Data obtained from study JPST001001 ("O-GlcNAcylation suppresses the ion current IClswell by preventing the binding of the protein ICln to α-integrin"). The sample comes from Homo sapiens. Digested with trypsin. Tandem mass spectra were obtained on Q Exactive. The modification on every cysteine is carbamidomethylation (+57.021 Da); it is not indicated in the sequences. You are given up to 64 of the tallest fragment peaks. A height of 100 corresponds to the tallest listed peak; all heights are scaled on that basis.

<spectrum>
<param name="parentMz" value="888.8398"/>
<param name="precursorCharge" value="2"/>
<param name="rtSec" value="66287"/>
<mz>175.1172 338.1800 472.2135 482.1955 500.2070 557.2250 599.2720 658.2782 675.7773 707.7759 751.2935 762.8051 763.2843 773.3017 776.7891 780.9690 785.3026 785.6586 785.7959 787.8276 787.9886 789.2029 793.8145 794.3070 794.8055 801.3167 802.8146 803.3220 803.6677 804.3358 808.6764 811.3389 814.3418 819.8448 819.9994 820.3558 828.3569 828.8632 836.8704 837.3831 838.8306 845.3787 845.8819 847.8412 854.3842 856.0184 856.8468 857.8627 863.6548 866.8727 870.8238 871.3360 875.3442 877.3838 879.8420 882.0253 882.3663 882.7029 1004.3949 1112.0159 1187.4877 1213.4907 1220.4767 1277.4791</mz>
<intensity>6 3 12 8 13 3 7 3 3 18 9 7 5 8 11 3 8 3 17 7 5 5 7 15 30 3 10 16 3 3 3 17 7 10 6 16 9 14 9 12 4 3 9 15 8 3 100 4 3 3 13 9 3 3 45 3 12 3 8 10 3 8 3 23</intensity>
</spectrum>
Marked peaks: precursor-CH4SO++ = 856.8468, precursor-H2O++ = 879.8420, y14++ = 794.8055, y11 = 1277.4791, y12++ = 707.7759, y14-H2O++ = 785.7959, b5 = 500.2070, a5 = 472.2135, y13++ = 751.2935, b8 = 773.3017, b5-H2O = 482.1955, y8 = 1004.3949, y11-CH4SO = 1213.4907, y5 = 599.2720, y14-CH4SO++ = 762.8051, y1 = 175.1172, y7 = 875.3442, b6 = 557.2250, b7 = 658.2782, y12-CH4SO++ = 675.7773, y2 = 338.1800, y10 = 1220.4767
Matches:
* STSSHGTDEM(+15.99)ESSSYR [0.90]
Modifications: oxidation on M10
Calculated mass: 1775.6904 Da
Error: -14.3 ppm
Bond coverage: 11 of 15
Protein: PHD finger protein 6 (PHF6, Q8IWS0)
Position in protein: 181-196
Species: Homo sapiens
Observed mass: 1775.665 Da
Order taken from the database: S1-T2, M10-E11